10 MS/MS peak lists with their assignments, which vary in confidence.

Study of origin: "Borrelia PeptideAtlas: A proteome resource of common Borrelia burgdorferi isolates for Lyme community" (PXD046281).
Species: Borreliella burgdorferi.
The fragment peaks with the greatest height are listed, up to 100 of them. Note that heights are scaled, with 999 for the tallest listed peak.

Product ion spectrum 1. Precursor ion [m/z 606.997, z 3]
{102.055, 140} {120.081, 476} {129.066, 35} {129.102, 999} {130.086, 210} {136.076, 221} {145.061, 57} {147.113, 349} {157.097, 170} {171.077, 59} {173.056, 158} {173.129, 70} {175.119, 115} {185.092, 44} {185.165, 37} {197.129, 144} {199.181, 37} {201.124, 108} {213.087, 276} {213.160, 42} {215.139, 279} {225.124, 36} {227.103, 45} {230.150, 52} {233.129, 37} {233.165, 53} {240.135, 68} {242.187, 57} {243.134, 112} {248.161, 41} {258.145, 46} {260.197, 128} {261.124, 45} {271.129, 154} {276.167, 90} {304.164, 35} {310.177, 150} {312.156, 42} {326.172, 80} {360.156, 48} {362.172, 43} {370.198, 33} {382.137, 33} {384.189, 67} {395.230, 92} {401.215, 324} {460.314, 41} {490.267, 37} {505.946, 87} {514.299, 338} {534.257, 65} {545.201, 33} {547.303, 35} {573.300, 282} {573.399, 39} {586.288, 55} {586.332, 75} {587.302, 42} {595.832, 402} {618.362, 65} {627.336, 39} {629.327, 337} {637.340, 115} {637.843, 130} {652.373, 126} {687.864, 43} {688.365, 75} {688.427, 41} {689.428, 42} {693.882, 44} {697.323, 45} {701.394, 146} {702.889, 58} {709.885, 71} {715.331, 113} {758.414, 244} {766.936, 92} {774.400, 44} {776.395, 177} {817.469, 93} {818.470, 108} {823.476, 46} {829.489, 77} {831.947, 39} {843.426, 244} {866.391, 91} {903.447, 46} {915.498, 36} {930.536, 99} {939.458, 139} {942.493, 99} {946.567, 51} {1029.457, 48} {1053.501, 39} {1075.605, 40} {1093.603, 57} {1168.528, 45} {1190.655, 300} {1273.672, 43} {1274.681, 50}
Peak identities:
- 175.119: y1
- 276.167: y2
- 573.300: y5
- 701.394: y6
- 829.489: y7
- 930.536: y8
- 1093.603: y9
- 547.303: y9++
- 1190.655: y10
- 595.832: y10++
- 652.373: y11++
- 709.885: y12++
- 758.414: y13++
- 505.946: y13+++
- 831.947: y14++
- 326.172: PDI internal
- 360.156: FPD internal
- 362.172: PYT internal
- 490.267: PYTK internal
- 586.288: PDIPY internal
- 618.362: PYTKK internal
- 102.055: immonium E
- 120.081: immonium F
- 136.076: immonium Y
Putative IDs:
1. (ac)-IFPDIPYTKKPAETR selected as M+1 (confident, 99%)

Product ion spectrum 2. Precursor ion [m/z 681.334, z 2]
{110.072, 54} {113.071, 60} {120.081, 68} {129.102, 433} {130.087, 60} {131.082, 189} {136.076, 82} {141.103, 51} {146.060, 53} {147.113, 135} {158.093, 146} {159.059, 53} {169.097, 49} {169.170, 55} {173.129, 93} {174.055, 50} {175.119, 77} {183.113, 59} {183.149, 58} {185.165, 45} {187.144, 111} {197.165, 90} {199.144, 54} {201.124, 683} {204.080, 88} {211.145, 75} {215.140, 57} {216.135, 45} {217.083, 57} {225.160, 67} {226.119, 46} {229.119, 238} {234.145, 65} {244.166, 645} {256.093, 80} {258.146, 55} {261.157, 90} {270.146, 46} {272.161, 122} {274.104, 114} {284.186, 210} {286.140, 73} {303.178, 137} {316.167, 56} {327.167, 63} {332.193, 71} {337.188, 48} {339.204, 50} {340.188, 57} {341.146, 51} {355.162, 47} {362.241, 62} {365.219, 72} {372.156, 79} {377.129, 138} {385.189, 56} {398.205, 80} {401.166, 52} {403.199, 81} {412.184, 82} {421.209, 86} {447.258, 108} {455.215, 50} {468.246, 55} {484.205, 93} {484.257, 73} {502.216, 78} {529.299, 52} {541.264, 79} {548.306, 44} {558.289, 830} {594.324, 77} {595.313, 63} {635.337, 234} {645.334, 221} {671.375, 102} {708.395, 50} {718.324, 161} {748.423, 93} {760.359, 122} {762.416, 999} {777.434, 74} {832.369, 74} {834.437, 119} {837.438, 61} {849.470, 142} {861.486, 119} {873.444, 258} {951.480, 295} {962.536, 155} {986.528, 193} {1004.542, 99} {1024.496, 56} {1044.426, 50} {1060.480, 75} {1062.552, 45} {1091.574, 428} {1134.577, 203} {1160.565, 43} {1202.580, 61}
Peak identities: none
Putative IDs: not identified

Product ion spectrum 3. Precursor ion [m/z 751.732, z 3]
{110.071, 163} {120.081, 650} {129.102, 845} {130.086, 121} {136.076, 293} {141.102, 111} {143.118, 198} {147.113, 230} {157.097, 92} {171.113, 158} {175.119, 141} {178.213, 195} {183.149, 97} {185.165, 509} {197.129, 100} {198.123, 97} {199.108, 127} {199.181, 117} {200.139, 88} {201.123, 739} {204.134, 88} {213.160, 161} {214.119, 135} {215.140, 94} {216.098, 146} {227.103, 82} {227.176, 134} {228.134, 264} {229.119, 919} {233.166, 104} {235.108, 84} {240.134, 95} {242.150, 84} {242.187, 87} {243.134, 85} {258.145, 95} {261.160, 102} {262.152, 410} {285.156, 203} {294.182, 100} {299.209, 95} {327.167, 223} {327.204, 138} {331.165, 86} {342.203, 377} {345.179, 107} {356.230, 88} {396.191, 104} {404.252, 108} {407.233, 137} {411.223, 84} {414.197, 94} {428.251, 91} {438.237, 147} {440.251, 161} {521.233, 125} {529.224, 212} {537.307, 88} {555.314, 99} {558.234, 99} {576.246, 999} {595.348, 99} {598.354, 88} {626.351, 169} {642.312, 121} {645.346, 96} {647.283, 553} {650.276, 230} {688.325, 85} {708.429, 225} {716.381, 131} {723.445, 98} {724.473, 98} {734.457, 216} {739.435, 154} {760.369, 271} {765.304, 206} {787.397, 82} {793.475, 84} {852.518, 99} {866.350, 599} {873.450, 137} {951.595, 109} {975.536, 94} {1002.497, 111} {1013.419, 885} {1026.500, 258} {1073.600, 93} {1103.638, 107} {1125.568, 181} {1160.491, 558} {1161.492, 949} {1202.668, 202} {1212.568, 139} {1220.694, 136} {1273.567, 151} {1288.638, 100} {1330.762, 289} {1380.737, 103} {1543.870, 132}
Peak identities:
- 147.113: y1
- 204.134: y2
- 576.246: y5
- 647.283: y6
- 760.369: y7
- 873.450: y8
- 1002.497: y9
- 213.160: b2
- 555.314: b6
- 626.351: b7
- 739.435: b8
- 852.518: b9
- 1380.737: b14
- 129.102: y1-H2O
- 130.086: y1-NH3
- 558.234: y5-H2O
- 537.307: b6-H2O
- 185.165: a2
- 242.187: a3
- 598.354: a7
Putative IDs:
1. IVGDGIAILPTSNELLAPC(cam)DGK (confident, 99%)

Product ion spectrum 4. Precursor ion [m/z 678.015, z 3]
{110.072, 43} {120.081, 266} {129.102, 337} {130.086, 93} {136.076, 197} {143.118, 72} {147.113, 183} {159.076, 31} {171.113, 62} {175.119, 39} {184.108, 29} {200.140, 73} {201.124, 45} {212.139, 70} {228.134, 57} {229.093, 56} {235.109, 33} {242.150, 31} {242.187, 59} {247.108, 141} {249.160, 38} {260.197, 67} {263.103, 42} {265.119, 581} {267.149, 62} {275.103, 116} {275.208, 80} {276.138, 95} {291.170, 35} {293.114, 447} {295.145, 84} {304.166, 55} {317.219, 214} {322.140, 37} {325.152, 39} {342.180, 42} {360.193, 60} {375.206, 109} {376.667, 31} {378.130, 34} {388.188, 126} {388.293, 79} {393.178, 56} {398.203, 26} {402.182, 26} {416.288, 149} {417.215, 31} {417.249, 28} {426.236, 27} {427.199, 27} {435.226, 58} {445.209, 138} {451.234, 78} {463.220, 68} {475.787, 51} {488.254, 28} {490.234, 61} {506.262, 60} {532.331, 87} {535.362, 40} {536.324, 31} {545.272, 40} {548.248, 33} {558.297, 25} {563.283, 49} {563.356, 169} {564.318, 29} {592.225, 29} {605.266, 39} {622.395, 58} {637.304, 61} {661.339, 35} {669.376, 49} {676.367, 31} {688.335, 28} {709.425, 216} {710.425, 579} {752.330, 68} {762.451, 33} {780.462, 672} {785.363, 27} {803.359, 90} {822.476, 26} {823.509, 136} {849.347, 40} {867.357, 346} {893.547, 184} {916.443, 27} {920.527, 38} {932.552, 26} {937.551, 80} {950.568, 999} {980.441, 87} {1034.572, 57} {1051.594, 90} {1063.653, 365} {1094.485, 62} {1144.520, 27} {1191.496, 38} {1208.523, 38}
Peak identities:
- 147.113: y1
- 260.197: y2
- 317.219: y3
- 416.288: y4
- 563.356: y5
- 710.425: y6
- 823.509: y7
- 937.551: y8
- 1051.594: y9
- 276.138: b2
- 375.206: b3
- 490.234: b4
- 637.304: b5
- 752.330: b6
- 376.667: b6++
- 867.357: b7
- 980.441: b8
- 1094.485: b9
- 1208.523: b10
- 129.102: y1-H2O
- 130.086: y1-NH3
- 242.187: y2-H2O
- 920.527: y8-NH3
- 1034.572: y9-NH3
- 212.139: b2-CH4SO
- 426.236: b4-CH4SO
- 688.335: b6-CH4SO
- 803.359: b7-CH4SO
- 849.347: b7-H2O
- 916.443: b8-CH4SO
- 1144.520: b10-CH4SO
- 1191.496: b10-NH3
- 304.166: FVG internal
- 342.180: LNN internal
- 378.130: DFD internal
- 417.249: FVGI internal
- 451.234: FFVG internal
- 120.081: immonium F
Putative IDs:
1. M(ox)KVDFDDLNNIFFVGIK selected as M+1 (confident, 99%)

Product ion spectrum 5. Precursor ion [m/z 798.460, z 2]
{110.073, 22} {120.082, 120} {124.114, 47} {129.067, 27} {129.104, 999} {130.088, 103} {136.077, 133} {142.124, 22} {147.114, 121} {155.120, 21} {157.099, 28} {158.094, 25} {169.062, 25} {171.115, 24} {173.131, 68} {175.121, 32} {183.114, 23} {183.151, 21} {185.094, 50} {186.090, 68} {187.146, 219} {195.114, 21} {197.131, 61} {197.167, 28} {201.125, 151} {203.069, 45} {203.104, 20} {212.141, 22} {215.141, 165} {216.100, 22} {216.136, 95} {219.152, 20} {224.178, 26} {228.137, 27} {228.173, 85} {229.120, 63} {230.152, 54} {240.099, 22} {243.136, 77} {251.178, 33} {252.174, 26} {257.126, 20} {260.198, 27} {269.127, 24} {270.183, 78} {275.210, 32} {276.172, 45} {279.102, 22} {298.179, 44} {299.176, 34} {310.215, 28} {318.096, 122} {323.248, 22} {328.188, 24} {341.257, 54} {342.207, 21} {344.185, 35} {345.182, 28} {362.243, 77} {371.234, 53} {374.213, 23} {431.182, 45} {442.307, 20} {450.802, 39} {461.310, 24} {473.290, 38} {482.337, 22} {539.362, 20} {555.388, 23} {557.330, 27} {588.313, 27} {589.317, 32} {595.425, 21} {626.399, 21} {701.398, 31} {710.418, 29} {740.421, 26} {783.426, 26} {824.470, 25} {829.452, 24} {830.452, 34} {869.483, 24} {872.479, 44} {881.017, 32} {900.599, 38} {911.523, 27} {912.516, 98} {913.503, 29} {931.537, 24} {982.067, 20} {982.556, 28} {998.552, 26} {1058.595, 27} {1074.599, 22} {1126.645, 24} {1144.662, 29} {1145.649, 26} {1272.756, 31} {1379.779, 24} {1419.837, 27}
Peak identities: none
Putative IDs: unknown

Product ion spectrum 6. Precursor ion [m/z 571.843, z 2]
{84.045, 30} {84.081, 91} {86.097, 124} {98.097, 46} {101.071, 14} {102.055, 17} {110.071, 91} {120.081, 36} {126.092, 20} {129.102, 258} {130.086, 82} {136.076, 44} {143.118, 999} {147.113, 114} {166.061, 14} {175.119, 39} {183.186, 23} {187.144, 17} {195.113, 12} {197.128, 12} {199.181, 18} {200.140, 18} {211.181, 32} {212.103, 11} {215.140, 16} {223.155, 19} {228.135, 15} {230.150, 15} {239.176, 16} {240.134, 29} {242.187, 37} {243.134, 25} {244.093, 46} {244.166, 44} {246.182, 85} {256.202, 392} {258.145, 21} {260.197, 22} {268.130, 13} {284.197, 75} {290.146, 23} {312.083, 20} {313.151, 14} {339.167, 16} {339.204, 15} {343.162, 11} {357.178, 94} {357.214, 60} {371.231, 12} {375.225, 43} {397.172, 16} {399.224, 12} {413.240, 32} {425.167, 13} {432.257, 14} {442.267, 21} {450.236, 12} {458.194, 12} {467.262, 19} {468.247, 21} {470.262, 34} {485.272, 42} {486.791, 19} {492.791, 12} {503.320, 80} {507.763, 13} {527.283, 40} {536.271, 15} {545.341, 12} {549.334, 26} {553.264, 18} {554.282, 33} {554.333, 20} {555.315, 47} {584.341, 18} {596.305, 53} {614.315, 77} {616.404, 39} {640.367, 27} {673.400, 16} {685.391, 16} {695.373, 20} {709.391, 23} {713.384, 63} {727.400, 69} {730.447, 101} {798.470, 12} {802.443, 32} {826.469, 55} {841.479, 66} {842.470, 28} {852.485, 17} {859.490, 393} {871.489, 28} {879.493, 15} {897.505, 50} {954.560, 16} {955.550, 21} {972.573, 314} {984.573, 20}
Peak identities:
- 147.113: y1
- 246.182: y2
- 375.225: y3
- 616.404: y5
- 859.490: y8
- 972.573: y9
- 486.791: y9++
- 284.197: b2
- 470.262: b4
- 527.283: b5
- 897.505: b8
- 129.102: y1-H2O
- 130.086: y1-NH3
- 357.214: y3-H2O
- 841.479: y8-H2O
- 842.470: y8-NH3
- 954.560: y9-H2O
- 955.550: y9-NH3
- 879.493: b8-H2O
- 143.118: a1
- 256.202: a2
- 442.267: a4
- 215.140: LE-CO internal
- 242.187: KL internal
- 243.134: LE internal
- 244.093: AN(deam)G internal
- 357.178: LAN(deam)G internal
- 371.231: KLE internal
- 84.045: immonium E-H2O
- 84.081: immonium K-NH3
- 86.097: immonium L/I
- 102.055: immonium E
Putative IDs:
1. (ac)-KLAN(deam)GKLEVK (fairly confident, 90%)
2. (ac)-KLAN(deam)GLKEVK (doubtful, 10%)
Two adjacent residues could be the other way round.

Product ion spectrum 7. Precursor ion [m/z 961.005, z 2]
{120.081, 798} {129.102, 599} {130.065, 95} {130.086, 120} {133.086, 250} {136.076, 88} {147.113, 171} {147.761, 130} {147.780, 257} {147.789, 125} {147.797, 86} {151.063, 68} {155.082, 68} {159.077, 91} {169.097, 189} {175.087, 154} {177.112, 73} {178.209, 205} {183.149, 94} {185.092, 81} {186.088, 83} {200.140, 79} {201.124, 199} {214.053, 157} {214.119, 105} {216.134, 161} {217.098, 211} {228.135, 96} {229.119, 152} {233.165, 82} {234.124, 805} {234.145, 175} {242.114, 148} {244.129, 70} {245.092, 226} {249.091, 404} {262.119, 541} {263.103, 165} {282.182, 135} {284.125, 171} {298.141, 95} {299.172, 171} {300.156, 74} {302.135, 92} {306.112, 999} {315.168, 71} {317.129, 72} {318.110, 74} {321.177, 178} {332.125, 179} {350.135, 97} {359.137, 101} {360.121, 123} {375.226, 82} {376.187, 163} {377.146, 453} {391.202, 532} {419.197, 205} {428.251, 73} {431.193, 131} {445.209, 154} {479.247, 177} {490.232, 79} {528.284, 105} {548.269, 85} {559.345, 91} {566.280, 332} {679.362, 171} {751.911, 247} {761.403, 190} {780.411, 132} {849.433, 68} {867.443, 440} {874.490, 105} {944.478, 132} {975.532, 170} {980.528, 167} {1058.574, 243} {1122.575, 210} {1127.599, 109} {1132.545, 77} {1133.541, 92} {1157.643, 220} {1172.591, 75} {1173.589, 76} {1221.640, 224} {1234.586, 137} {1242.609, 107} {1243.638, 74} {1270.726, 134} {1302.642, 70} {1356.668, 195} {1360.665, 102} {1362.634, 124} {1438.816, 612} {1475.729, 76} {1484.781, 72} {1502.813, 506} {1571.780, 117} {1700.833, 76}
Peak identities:
- 147.113: y1
- 559.345: y5
- 761.403: y7
- 874.490: y8
- 975.532: y9
- 1122.575: y10
- 1221.640: y11
- 1502.813: y14
- 751.911: y14++
- 249.091: b2
- 306.112: b3
- 419.197: b4
- 129.102: y1-H2O
- 130.086: y1-NH3
- 428.251: y4-H2O
- 1058.574: y10-CH4SO
- 1157.643: y11-CH4SO
- 1270.726: y12-CH4SO
- 1438.816: y14-CH4SO
- 185.092: b2-CH4SO
- 242.114: b3-CH4SO
- 391.202: a4
- 282.182: LPA internal
- 300.156: IDA internal
- 528.284: PALVM(ox) internal
Putative IDs:
1. TM(ox)GLPALVM(ox)TLSDIDALK (confident, 99%)

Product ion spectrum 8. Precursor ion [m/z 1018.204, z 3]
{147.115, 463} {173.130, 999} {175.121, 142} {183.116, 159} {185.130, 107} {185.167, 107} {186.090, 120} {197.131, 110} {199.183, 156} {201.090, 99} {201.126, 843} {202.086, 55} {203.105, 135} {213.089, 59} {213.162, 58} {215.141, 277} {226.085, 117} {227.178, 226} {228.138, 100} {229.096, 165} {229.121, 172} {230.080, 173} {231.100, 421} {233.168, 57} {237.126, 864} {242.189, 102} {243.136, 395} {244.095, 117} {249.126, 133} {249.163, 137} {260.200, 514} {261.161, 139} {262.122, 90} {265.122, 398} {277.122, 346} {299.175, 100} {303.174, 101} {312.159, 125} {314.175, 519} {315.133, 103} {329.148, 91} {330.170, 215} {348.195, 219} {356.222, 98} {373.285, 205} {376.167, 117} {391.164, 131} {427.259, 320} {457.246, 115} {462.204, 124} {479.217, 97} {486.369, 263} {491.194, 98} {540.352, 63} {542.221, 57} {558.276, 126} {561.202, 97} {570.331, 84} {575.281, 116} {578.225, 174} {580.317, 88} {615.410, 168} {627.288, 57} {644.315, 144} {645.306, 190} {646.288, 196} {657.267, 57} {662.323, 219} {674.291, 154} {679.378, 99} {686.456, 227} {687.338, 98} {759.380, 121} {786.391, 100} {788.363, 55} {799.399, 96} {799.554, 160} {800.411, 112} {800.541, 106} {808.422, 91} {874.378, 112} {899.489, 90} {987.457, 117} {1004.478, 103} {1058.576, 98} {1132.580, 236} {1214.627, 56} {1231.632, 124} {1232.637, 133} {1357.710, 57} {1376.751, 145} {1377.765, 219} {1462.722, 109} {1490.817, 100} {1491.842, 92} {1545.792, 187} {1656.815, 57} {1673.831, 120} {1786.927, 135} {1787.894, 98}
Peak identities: none
Putative IDs: no peptide assigned

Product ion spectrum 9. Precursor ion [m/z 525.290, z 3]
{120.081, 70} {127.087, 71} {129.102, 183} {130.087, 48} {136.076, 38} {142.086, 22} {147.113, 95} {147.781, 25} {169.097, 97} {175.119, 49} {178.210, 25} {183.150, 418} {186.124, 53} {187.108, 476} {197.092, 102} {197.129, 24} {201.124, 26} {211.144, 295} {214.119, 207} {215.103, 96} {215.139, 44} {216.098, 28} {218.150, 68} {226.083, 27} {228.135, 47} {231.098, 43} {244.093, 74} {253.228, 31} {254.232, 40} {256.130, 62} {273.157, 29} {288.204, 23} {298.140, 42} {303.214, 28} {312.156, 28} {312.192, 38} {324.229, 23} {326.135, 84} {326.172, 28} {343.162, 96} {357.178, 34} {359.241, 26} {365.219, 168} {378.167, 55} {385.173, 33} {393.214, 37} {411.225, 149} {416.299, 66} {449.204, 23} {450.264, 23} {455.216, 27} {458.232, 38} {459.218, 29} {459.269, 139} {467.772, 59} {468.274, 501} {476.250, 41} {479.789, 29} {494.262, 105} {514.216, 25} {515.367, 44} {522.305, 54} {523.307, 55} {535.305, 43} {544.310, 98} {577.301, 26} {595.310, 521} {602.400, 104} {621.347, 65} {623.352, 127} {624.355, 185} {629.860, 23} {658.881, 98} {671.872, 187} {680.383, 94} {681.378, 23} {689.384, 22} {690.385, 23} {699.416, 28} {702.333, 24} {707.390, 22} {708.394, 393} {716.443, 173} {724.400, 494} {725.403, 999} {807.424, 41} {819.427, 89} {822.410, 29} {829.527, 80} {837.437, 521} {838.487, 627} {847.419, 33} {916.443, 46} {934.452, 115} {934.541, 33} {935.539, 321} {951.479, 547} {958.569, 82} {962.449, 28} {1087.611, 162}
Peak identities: none
Putative IDs: unknown

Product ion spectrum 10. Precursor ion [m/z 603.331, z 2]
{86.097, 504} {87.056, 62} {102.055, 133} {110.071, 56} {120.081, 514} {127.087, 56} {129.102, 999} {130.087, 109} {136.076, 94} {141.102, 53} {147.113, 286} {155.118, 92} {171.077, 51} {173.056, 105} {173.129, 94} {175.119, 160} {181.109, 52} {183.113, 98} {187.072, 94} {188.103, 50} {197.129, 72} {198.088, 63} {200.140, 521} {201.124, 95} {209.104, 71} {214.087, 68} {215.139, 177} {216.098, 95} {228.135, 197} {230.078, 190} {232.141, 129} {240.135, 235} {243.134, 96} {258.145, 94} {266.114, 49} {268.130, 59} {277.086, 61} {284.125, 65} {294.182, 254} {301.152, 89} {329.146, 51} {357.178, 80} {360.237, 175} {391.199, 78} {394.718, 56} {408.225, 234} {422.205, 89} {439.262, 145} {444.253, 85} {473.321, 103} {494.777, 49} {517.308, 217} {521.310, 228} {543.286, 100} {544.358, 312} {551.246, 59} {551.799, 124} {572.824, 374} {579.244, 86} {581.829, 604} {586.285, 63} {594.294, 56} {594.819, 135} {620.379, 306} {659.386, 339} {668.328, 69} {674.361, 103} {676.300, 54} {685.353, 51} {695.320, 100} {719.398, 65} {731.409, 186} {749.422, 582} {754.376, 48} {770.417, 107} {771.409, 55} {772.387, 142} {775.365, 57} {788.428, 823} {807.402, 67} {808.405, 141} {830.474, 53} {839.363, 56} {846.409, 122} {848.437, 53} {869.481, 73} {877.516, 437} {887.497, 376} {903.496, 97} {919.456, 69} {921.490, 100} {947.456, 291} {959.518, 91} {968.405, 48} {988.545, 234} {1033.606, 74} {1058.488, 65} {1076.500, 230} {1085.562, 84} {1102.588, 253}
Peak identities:
- 147.113: y1
- 294.182: y2
- 408.225: y3
- 521.310: y4
- 620.379: y5
- 749.422: y6
- 877.516: y7
- 439.262: y7++
- 1033.606: y9
- 517.308: y9++
- 129.102: y1-H2O
- 130.087: y1-NH3
- 391.199: y3-NH3
- 731.409: y6-H2O
- 86.097: immonium L/I
- 87.056: immonium N
- 102.055: immonium E
- 120.081: immonium F
Putative IDs:
1. (ac)-EGVKEVLNFK selected as M+1 (fairly confident, 90%)